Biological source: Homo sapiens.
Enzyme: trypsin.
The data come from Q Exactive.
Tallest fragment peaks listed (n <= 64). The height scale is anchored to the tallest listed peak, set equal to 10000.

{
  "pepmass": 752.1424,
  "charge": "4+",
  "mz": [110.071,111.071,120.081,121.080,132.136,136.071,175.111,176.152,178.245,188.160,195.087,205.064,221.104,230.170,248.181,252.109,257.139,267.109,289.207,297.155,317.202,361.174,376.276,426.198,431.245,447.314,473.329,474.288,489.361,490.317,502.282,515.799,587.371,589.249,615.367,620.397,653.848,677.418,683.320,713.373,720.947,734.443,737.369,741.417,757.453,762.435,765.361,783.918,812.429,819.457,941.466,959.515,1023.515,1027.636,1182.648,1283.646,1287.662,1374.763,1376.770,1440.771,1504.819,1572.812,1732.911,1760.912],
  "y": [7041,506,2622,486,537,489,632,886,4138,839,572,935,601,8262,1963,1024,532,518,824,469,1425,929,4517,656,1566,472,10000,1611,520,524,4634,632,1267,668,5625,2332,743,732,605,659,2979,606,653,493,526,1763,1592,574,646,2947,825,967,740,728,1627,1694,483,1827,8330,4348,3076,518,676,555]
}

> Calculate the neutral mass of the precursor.
Computed: 3004.540 Da. Method: (m/z − 1.00728) × 4.

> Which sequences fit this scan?
[TMT6plex]-SNAIFGM[Oxidation]GVLAEHGGHPAQEHFPK[TMT6plex], probability 99%

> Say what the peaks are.
473.329 = y2, 230.170 = tag ion, 110.071 = imm H, 615.367 = b4, 502.282 = b3, 376.276 = y1, 819.457 = b6, 120.081 = imm F, 620.397 = y3, 762.435 = b5, 1182.648 = y8, 474.288 = a3, 431.245 = b2, 317.202 = b1, 587.371 = a4, 252.109 = HGG internal, 959.515 = b8-CH4SO, 205.064 = GM[Oxidation] internal, 289.207 = a1, 1023.515 = b8, 426.198 = PAQE internal, 734.443 = a5, 195.087 = HG internal, 757.453 = y4, 267.109 = EH internal, 1572.812 = b13, 297.155 = PAQ internal

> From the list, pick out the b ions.
b1, b2, b3, b4, b5, b6, b8 and b13.

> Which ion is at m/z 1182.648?
Identity of m/z 1182.648: y8 - the last 8 residues (PAQEHFPK), charge 1+.